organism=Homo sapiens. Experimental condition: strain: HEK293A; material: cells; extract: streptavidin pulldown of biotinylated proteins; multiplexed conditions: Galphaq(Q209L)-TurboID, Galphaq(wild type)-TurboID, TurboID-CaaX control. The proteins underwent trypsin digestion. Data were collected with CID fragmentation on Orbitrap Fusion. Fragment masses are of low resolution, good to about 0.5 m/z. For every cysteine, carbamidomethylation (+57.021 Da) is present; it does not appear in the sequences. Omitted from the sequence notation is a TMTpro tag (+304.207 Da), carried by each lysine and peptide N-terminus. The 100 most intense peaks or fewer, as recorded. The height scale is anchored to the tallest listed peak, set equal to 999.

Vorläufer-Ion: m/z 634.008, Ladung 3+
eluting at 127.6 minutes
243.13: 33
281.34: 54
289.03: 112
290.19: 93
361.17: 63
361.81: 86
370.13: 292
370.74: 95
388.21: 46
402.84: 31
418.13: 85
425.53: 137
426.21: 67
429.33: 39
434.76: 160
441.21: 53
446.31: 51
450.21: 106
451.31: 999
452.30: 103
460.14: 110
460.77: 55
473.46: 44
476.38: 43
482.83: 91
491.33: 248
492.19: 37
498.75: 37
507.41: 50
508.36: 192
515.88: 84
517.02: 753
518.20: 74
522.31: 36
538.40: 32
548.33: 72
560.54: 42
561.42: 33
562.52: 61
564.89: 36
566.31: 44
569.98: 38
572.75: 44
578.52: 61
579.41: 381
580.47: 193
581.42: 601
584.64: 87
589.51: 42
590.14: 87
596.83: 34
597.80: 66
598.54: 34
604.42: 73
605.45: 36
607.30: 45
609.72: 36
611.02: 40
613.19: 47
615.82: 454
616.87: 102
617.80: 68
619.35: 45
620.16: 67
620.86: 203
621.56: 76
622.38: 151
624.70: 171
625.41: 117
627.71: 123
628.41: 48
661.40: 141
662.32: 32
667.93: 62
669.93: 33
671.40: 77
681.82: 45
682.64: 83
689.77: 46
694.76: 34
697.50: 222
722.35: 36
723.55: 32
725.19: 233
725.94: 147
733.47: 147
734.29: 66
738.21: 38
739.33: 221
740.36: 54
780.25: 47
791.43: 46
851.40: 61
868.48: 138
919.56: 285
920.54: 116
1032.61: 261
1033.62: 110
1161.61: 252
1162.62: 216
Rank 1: VAEEWLECQK (confidence 99%)
Mods: only the fixed ones; Chemical formula: C72[13C]14H136N16[15N]4O25S; Matched intensity: 49%; Bonds covered: 7 of 9; Source protein: Protein FAM193A (FAM193A, P78312); Protein positions: 128-137; Protein's organism: Homo sapiens; Order taken from the database: V1-E3
Fragment ions: {"451.31": "y1", "579.41": "y2", "739.33": "y3", "868.48": "y4", "434.76": "y4²⁺", "491.33": "y5²⁺", "584.64": "y6²⁺", "604.42": "b3", "733.47": "b4", "919.56": "b5", "460.14": "b5²⁺", "1032.61": "b6", "517.02": "b6²⁺", "1161.61": "b7", "581.42": "b7²⁺", "661.40": "b8²⁺", "452.30": "y1+i", "580.47": "y2+i", "605.45": "b3+i", "734.29": "b4+i", "740.36": "y3+i", "920.54": "b5+i", "1033.62": "b6+i", "1162.62": "b7+i"}